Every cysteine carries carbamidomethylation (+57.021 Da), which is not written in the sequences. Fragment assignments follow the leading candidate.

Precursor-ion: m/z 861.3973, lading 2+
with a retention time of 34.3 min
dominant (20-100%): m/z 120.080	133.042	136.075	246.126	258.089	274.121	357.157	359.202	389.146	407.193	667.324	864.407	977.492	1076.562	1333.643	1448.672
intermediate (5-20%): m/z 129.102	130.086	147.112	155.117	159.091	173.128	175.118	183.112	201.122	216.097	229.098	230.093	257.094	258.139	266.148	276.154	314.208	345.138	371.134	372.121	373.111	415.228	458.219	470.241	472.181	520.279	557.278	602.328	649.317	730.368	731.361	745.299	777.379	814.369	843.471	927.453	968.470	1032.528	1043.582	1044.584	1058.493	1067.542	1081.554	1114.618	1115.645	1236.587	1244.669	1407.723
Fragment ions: y1-H2O (129.10), y1-NH3 (130.09), a1 (133.04), y1 (147.11), internal-IS-CO (173.13), internal-IS-H2O (183.11), internal-IS (201.12), internal-SQ (216.10), internal-PC-CO (230.09), a2 (246.13), internal-PC (258.09), y2-H2O (258.14), b2 (274.12), y2 (276.15), internal-SQE (345.14), internal-PCV (357.16), b3-H2O (371.13), b3 (389.15), y3 (407.19), internal-ISQE (458.22), internal-PCVI (470.24), internal-DPCV (472.18), y4 (520.28), y5 (649.32), y11²⁺ (667.32), b6 (745.30), y6 (777.38), y7 (864.41), y8 (977.49), y9 (1076.56), y10 (1236.59), y11 (1333.64), y12 (1448.67)
Assignment: CLDPCVISQEIMEK, confident, 99%
Modifications: only the fixed ones; Molecular formula: C71H120N18O25S3; Error: -2.0 ppm; Intensity explained: 69%; Source protein: Complement factor H-related protein 2 (CFHR2, P36980); Precursor neutral mass: 1720.780 Da; Order not fixed by the main ion series: C1-L2

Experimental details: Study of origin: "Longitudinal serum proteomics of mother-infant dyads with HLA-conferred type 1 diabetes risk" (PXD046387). The sample under study is from Homo sapiens. Experimental condition: material: cord blood serum; clinical group: HLA-conferred type 1 diabetes risk; time: birth. The digestion used trypsin. Which instrument and fragmentation? Q Exactive HF and HCD.